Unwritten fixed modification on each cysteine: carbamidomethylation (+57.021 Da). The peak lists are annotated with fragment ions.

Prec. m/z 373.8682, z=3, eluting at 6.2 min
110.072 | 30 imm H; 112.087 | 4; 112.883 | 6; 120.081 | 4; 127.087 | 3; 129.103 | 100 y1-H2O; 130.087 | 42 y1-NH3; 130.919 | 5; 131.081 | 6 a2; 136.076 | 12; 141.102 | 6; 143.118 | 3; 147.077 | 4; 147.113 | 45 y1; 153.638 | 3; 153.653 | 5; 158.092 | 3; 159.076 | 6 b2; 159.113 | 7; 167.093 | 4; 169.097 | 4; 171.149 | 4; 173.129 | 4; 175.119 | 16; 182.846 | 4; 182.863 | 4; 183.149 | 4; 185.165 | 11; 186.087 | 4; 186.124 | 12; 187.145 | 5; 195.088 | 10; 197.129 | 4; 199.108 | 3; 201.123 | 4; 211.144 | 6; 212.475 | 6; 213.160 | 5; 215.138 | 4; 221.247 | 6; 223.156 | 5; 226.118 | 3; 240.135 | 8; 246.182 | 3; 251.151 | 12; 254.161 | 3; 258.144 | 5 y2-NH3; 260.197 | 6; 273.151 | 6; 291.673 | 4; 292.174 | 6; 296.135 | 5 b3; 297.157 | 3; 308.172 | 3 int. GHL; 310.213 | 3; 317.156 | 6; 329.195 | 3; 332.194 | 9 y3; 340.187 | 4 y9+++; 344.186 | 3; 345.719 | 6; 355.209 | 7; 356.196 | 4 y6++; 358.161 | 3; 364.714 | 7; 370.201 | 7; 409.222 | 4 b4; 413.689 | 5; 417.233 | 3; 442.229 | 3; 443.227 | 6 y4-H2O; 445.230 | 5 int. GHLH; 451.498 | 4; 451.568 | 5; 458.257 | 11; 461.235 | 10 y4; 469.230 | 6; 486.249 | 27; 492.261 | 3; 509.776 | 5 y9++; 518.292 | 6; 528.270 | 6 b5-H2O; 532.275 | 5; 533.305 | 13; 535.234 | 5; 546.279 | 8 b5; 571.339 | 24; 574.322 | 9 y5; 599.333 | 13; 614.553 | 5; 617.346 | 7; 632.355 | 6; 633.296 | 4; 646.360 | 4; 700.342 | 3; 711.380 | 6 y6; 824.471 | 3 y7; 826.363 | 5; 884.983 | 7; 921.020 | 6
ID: TGHLHIEGQK
Conf.: confident
Chemical formula: C48H78N16O15 | Monoisotopic mass: 1118.5833 Da | Backbone bonds with an ion: 8 of 9 | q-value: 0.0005 | Protein match: Cysteine--tRNA ligase (YNL247W, P53852) | Protein's organism: Saccharomyces cerevisiae | Measured neutral mass: 1118.583 Da | Specificity: one end was not made by the enzyme | Residues whose order the peaks leave open: G8-Q9

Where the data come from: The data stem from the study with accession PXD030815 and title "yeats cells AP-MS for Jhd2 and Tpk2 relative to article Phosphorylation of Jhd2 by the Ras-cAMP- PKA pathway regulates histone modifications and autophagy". This sample is of Saccharomyces cerevisiae origin. The sample: material: affinity-purified protein complexes from cell lysate; medium: YPD rich medium; time: grown to OD600 1.0; extract: anti-FLAG or IgG bead affinity purification, on-bead trypsin digest. Protease used: trypsin. Setup: Q Exactive HF, HCD.